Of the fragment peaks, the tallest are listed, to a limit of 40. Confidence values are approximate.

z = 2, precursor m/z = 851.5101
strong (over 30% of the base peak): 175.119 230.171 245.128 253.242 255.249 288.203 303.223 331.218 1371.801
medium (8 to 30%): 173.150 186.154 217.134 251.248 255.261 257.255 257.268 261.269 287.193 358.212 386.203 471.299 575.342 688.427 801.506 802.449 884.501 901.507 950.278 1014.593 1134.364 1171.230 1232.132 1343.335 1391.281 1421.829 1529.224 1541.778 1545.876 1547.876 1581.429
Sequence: [TMT6plex]-TPFLLVGTQIDLR 0.70 / [TMT6plex]-TPFLLVGTQLDLR 0.25
The sequence fits with Ile and with Leu.
Ions assigned (best match): {"175.119": "y1+", "217.134": "internal-PF-CO", "230.171": "whole tag", "245.128": "internal-PF", "288.203": "y2+", "303.223": "a1+", "331.218": "b1+", "358.212": "internal-PFL", "386.203": "y3-NH3+", "471.299": "internal-PFLL", "575.342": "b3+", "688.427": "b4+", "801.506": "b5+", "802.449": "y7+", "901.507": "y8+", "1014.593": "y9+", "1371.801": "y12+"}

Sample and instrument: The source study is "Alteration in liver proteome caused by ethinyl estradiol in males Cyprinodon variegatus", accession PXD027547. organism=Cyprinodon variegatus. Recorded for this sample: run type: fraction series; material: liver; sex: male; TMT mix: 5 ethinyl estradiol 100 ng/L pools and 5 solvent control (DMSO) pools; time: 7 days exposure. Protease used: trypsin. The peptides were measured on LTQ Orbitrap Elite.